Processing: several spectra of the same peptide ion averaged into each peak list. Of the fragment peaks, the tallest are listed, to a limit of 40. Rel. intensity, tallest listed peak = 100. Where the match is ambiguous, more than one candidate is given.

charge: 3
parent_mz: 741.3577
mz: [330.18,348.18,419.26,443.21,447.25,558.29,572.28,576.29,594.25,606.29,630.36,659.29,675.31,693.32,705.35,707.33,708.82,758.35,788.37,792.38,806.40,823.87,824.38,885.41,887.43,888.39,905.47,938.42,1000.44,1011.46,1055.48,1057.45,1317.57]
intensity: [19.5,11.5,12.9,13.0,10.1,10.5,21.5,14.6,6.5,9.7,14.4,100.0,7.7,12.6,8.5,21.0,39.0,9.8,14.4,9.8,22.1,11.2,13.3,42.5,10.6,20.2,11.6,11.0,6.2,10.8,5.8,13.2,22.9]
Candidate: LSFVEMVVPYGDPSEPHYR, probability 0.99
Calculated mass: 2221.0514 Da
Annotation: y4+ 572.28 | y7+ +PSE 885.41 | y7++ 443.21 | y8+ +D 1000.44 | y9+ +G 1057.45 | y11+ +PY 1317.57 | y11++ 659.29 | y12++ +V 708.82 | y13++ +V 758.35 | y14++ +M 823.87 | y15++ +E 888.39 | y17++ +FV 1011.46 | b3+ +LSF 348.18 | b4+ +V 447.25 | b5+ +E 576.29 | b6+ +M 707.33 | b7+ +V 806.40 | b8+ +V 905.47 | b3-H2O+ 330.18 | b5-H2O+ 558.29 | a4+ 419.26 | y14++ iso1 824.38

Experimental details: Organism: Zea mays. Fragmentation technique: CID.